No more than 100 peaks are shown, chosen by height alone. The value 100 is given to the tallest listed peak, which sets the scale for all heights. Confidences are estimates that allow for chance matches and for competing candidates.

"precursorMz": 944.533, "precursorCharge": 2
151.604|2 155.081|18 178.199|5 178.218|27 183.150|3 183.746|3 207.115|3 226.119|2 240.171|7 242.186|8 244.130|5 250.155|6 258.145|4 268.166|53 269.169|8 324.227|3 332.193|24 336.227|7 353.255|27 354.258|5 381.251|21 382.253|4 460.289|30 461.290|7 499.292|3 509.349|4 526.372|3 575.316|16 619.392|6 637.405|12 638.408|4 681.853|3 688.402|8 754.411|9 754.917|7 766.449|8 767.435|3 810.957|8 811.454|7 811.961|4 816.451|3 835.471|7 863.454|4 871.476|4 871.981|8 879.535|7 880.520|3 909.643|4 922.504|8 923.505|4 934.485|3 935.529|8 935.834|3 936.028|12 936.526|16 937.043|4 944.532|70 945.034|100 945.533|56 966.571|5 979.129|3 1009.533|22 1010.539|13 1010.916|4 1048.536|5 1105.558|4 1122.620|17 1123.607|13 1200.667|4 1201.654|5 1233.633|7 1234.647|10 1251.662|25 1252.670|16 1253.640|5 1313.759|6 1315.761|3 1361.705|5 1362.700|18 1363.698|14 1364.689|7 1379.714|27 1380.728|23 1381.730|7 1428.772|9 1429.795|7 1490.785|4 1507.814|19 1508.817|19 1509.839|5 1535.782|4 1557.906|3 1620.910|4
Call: GPLLKQELSSFIDKGQK [0.99]
Bond coverage: 14 of 16
Protein: Vitamin D-binding protein (GC, F6WR51)
Taxon: Macaca mulatta
Precursor neutral mass: 1887.051 Da
Order taken from the database: G1-P2, G15-Q16
Explained peaks: precursor^2+ M+1 (945.03), precursor^2+ (944.53), precursor^2+ M+2 (945.53), b3 (268.17), y4 (460.29), y12 (1379.71), a4 (353.26), y11 (1251.66), y3 (332.19), y12 M+1 (1380.73), y9 (1009.53), b4 (381.25), y13 (1507.81), y13 M+1 (1508.82), y12-NH3 (1362.70), b2 (155.08), y10 (1122.62), precursor-NH3^2+ M+1 (936.53), y11 M+1 (1252.67), y5 (575.32), y12-NH3 M+1 (1363.70), y9 M+1 (1010.54), precursor-NH3^2+ (936.03), b6 (637.41), y11-NH3 (1234.65), y13^2+ (754.41), b13 (1428.77), precursor-H2O^2+ (935.53), b7 (766.45), internal LK (242.19), y8 (922.50), y6 (688.40), b16^2+ M+1 (871.98), y14^2+ (810.96), b3 M+1 (269.17), y13^2+ M+1 (754.92), y7 (835.47), y4 M+1 (461.29), a3 (240.17), y14^2+ M+1 (811.45), y12 M+2 (1381.73), b8 (879.54), b12 (1313.76), b6-H2O (619.39), b3-H2O (250.16), y12-H2O (1361.71), b9 (966.57), internal DK (244.13), a4 M+1 (354.26), b16^2+ (871.48), y14 (1620.91), b5 (509.35), b11 (1200.67), y2-NH3 (258.15), b6 M+1 (638.41), y14^2+ M+2 (811.96), y13-NH3 (1490.79), y8 M+1 (923.51), b4 M+1 (382.25), internal LKQE (499.29), y12-NH3^2+ (681.85), internal PLL (324.23)

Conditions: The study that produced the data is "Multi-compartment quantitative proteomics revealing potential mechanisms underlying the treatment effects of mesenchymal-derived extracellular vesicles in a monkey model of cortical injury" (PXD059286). Derived from Macaca mulatta. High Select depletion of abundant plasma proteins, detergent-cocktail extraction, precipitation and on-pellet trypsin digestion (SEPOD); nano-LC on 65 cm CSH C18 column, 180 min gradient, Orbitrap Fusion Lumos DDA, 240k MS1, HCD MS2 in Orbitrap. Sample details: material: depleted plasma; health: cortical injury of primary motor cortex; time: 14 days after injury (before second infusion). The peptides result from digestion with trypsin. MS2 spectra: HCD, acquired on Orbitrap Fusion Lumos.